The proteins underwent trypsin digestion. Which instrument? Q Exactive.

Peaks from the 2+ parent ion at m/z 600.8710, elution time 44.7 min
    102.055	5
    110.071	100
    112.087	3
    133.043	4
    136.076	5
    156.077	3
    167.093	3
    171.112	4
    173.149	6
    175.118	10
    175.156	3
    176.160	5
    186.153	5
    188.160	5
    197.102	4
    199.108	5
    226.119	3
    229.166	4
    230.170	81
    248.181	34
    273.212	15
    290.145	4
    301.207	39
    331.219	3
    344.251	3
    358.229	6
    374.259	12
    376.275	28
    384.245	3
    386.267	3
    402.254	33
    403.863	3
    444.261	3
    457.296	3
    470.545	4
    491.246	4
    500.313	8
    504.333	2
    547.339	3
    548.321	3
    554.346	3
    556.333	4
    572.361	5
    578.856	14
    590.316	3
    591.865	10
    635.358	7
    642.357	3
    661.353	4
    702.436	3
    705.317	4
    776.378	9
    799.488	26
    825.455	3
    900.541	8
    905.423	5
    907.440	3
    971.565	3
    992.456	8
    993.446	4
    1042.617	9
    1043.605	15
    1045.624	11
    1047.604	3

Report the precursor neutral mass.
A neutral mass of 1199.727 Da follows from (m/z − 1.00728) × 2.

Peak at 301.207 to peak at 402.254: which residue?
The residue mass of threonine (T) is 101.048, which matches the gap of 101.047.

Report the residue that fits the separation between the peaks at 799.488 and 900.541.
They sit 101.053 apart, and that matches threonine (T) (residue mass 101.048).

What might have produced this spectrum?
(+229.16)-ATPTPQK(+229.16) (0.95)

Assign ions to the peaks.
{"230.170": "intact tag", "273.212": "a1", "301.207": "b1", "374.259": "a2", "376.275": "y1", "384.245": "b2-H2O", "402.254": "b2", "504.333": "y2", "591.865": "precursor-H2O 2+", "702.436": "y4", "799.488": "y5", "900.541": "y6"}

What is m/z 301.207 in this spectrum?
m/z 301.207: b1, the first residue (A), charge 1+.

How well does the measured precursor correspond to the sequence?
Using the theoretical m/z of 600.8713, one obtains an error of -0.4 ppm.

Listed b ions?
b1 and b2.

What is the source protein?
Complement C1r subcomponent (C1R, A0A3Q1MGP1), residues 32 to 38.